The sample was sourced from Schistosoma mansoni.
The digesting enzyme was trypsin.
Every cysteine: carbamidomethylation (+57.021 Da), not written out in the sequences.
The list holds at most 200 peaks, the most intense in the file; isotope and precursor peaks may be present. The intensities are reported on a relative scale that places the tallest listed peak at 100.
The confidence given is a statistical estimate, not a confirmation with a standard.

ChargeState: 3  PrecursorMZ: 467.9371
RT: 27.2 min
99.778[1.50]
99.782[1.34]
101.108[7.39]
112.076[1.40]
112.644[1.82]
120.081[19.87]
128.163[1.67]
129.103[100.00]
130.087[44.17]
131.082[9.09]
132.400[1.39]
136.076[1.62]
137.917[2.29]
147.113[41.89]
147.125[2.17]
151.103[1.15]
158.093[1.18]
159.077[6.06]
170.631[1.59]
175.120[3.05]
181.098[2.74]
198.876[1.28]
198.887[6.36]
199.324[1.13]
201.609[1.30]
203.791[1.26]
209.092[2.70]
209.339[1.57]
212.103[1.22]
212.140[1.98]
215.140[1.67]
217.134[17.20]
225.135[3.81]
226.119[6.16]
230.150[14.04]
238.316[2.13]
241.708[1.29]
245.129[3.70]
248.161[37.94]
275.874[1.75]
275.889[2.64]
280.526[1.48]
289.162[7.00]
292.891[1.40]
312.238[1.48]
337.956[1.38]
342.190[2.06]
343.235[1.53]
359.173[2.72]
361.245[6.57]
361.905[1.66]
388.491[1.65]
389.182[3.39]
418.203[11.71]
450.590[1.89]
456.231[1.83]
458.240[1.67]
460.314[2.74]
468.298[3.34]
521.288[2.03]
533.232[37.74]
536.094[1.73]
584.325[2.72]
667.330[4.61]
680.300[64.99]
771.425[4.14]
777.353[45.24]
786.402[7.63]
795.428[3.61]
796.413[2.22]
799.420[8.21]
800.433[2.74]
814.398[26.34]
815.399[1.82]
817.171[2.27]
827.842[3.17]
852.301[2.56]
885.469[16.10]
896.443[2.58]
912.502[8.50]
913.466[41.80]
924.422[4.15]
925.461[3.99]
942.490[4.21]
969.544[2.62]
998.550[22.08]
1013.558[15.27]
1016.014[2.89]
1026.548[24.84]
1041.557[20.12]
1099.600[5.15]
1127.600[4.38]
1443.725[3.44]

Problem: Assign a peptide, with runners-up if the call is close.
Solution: KNANRPNFVITK (secure)

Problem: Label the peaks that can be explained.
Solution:
| m/z | ion |
|---|---|
| 101.108 | a1 |
| 120.081 | Imm-F |
| 129.103 | y1-H2O |
| 130.087 | y1-NH3 |
| 147.113 | y1 |
| 225.135 | b2-H2O |
| 226.119 | b2-NH3 |
| 230.150 | y2-H2O |
| 248.161 | y2 |
| 342.190 | internal-ANR |
| 343.235 | y3-H2O |
| 359.173 | internal-PNF |
| 361.245 | y3 |
| 456.231 | internal-NANR |
| 458.240 | internal-PNFV |
| 460.314 | y4 |
| 521.288 | b9++ |
| 584.325 | b5 |
| 795.428 | b7 |
| 925.461 | b8-NH3 |
| 942.490 | b8 |
| 1013.558 | a9 |
| 1041.557 | b9 |
Another precursor seems to contribute: GTPFDENR, 2+, precursor 468.21. Ions: b2 159.077, y1 175.120, y2 289.162, y3 418.203, y4 533.232, y5 680.300, y6 777.353